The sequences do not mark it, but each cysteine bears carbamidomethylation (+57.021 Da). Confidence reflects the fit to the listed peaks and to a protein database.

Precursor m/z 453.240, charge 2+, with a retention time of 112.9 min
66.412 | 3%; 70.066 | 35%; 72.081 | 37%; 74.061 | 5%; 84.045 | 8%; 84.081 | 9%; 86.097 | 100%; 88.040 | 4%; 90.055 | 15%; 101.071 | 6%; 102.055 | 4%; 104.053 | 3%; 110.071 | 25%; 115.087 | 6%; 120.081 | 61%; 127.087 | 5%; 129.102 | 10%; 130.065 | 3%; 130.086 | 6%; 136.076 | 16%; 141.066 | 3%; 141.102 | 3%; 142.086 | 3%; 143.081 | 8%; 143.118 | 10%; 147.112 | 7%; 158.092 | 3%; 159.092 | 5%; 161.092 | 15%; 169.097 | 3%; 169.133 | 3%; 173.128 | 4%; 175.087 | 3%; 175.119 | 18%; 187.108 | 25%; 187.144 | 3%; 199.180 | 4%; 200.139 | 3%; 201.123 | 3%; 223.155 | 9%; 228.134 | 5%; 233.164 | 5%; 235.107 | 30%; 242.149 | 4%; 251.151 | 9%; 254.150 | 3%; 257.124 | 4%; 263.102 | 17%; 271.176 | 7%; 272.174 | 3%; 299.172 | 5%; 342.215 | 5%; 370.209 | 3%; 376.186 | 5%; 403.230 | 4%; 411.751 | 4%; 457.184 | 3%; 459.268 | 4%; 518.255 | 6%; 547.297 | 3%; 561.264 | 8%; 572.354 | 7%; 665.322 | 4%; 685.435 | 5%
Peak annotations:
86.097  L/I immonium
120.081  F immonium
235.107  a2
263.102  b2
161.092  y2
90.055  y1
561.264  b6
143.081  y2-H2O
376.186  b3
228.134  int(GGI)
299.172  int(LAGG)
88.040  a1
242.149  int(LAG)
Proposed sequence: DFLAGGIAAA [0.50]
Neutral mass: 904.465 Da

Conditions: Taxonomy: Mus musculus. Conditions of this sample: genotype: wild type. The digest was prepared with trypsin. Note that the data were acquired on Q Exactive Plus with HCD fragmentation.